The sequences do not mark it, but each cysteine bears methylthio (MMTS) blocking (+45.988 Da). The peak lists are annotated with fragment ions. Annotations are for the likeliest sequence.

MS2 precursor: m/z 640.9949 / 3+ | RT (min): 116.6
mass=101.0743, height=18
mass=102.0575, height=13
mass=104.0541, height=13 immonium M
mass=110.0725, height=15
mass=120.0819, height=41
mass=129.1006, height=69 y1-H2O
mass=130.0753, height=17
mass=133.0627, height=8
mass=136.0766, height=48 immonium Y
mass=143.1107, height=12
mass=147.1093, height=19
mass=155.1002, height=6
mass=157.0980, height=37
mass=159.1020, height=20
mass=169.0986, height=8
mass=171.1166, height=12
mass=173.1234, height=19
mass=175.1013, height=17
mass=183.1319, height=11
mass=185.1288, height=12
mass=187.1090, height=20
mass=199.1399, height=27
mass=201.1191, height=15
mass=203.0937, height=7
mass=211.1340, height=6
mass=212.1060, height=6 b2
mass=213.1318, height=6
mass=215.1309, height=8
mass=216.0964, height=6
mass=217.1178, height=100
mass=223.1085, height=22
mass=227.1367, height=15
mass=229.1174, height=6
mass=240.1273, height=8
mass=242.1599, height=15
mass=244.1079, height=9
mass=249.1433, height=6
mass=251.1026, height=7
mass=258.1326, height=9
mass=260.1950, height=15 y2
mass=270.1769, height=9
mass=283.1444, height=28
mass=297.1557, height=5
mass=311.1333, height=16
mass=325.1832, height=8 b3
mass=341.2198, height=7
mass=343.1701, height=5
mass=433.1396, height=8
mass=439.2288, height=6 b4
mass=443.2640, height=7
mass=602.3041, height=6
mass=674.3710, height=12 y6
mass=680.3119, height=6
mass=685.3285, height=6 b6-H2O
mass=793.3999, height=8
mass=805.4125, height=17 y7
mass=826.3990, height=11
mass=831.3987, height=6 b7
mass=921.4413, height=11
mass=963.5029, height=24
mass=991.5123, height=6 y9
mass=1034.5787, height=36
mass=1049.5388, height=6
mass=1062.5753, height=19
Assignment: NPLNYTQVSVMADDILK
Assignment confidence: highly likely
Mods: none
Backbone bonds with an ion: 8 of 16
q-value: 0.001
Neutral mass: 1919.963 Da
Residues the ladder does not order: N1-P2, Y5-Q7, S9-V10, A12-I15, L16-K17

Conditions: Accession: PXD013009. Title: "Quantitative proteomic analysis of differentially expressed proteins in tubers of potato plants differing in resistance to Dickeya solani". This one is from Solanum tuberosum. Recorded for this sample: material: tuber tissue. The digest was prepared with trypsin. MS instrument: Q Exactive.